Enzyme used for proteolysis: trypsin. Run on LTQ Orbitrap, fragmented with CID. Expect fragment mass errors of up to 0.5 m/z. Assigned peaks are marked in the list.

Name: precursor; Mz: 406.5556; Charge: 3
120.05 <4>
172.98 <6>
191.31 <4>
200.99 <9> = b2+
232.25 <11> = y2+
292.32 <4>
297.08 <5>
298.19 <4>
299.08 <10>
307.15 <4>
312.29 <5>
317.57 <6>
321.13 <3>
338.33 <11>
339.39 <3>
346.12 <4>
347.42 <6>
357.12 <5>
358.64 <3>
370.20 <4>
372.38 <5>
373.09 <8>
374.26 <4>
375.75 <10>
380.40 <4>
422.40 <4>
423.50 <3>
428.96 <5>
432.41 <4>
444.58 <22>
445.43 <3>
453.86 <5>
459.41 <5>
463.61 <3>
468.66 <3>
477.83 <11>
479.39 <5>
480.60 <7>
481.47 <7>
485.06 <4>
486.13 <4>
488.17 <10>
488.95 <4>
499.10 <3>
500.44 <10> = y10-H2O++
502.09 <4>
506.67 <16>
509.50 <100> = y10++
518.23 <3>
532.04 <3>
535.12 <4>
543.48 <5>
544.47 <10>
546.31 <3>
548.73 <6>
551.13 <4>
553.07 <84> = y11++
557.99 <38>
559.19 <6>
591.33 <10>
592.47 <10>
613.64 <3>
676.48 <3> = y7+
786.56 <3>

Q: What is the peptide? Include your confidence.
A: LSEVIGSGKDGR, probability 99%

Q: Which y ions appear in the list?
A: y2, y7, y10 and y11.

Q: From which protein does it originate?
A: Lipoamide acyltransferase component of branched-chain alpha-keto acid dehydrogenase complex, mitochondrial (DBT, P11181), residues 188 to 199.